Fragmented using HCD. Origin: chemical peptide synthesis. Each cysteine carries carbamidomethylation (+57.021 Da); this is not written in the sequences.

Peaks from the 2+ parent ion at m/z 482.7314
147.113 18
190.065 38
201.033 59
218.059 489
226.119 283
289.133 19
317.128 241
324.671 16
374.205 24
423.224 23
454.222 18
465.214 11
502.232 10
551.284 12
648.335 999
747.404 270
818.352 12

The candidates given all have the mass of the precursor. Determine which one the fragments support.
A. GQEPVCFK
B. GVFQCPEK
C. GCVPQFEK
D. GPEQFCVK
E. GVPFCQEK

Final answer: C, GCVPQFEK. How many b and y ions match? 3 for A, 3 for B, 11 for C, 3 for D and 3 for E.

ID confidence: 99%
Matched peaks: [(648.335, "y5"), (218.059, "b2"), (226.119, "internal PQ"), (747.404, "y6"), (317.128, "b3"), (190.065, "a2"), (374.205, "y6++"), (423.224, "y3"), (289.133, "a3"), (454.222, "y7++"), (147.113, "y1"), (324.671, "y5++"), (551.284, "y4"), (818.352, "b7"), (502.232, "internal PQFE")]